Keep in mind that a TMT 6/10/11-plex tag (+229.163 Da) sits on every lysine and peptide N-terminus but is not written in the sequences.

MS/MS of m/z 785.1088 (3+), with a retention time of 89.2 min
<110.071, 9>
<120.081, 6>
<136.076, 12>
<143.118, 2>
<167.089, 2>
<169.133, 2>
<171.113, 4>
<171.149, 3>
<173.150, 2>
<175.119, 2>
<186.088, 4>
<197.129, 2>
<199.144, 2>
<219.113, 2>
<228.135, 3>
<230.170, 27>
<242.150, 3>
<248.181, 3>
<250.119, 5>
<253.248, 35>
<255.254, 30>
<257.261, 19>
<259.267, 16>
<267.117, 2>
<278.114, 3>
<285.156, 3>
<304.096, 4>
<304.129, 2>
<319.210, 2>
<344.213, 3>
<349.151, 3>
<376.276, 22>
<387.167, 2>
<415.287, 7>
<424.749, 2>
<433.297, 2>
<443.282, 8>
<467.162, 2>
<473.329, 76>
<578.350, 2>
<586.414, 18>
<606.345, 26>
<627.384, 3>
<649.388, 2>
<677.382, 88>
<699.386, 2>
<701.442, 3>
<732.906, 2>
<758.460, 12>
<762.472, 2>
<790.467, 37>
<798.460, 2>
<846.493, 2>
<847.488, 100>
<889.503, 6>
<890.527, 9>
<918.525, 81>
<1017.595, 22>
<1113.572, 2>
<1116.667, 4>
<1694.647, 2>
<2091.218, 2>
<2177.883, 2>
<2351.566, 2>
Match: GGVYALGAVVANYMGDLPK
Certainty: secure, 99%
Competing matches: none
Mods: only the fixed ones | Chemical formula: C102[13C]8H175N23[15N]2O29S | Calculated mass: 2352.2917 Da | Precursor mass error: +5.5 ppm | Bond coverage: 15 of 18 | Source protein: LanC-like protein gcl1 (KIW84_052735, A0A9D4WQT3) | Taxon: Pisum sativum
Peak annotations:
376.276 y(1)
473.329 y(2)
586.414 y(3)
701.442 y(4)
758.460 y(5)
889.503 y(6)
344.213 b(2)
443.282 b(3)
606.345 b(4)
677.382 b(5)
790.467 b(6)
847.488 b(7)
918.525 b(8)
1017.595 b(9)
1116.667 b(10)
415.287 a(3)
578.350 a(4)
649.388 a(5)
762.472 a(6)
890.527 a(8)
143.118 int LG-CO
171.113 int LG
171.149 int VV-CO
186.088 int AN
199.144 int VV
228.135 int GAV
242.150 int ALG
250.119 int NY-CO
278.114 int NY
285.156 int VAN
304.096 int MGD
349.151 int ANY
467.162 int YMGD
136.076 imm. Y
230.170 whole tag

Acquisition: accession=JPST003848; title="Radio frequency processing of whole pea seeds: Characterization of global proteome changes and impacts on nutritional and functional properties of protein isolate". Sample origin: Lathyrus oleraceus subsp. oleraceus. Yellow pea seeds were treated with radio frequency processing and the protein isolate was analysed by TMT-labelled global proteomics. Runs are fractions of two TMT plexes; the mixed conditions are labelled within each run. Sample details: material: seed protein isolate. The enzyme used for digestion was trypsin. Analysis was carried out on Q Exactive.